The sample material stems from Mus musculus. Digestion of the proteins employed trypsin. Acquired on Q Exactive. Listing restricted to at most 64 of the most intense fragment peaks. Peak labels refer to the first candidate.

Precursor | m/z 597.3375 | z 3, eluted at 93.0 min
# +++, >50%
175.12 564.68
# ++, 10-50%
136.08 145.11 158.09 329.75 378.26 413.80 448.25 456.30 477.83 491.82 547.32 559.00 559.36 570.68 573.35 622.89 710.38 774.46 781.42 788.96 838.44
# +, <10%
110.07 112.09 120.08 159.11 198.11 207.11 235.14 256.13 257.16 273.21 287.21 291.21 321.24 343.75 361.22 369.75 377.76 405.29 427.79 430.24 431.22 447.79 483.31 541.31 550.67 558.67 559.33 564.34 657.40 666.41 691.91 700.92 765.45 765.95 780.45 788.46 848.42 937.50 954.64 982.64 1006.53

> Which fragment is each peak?
112.09 [imm(R-NH3)], 136.08 [imm(Y)], 145.11 [tag ion], 158.09 [y1-NH3], 175.12 [y1], 257.16 [y2-NH3], 287.21 [b2++], 343.75 [b3++], 361.22 [y3], 378.26 [b4-H3PO4++], 427.79 [b5-H3PO4++], 430.24 [y4-H2O], 431.22 [y4-NH3], 448.25 [y4], 456.30 [b6-H3PO4++], 491.82 [b7-H3PO4++], 547.32 [y5], 564.68 [parent-H3PO4+++], 573.35 [b8-H3PO4++], 622.89 [b9-H3PO4++], 666.41 [b10-H3PO4++], 710.38 [y6], 781.42 [y7], 838.44 [y8], 937.50 [y9], 982.64 [b7-H3PO4], 1006.53 [y10-H3PO4]

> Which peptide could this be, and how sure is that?
1. (+144.10)-RK(+144.10)LS(+79.97)VGAYVSSVR | very high, 99%

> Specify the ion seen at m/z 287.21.
That's b2++ at m/z 287.21, in other words the first 2 residues (RK), charge 2+.

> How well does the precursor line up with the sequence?
A theoretical m/z of 597.3358 puts the error at +2.9 ppm.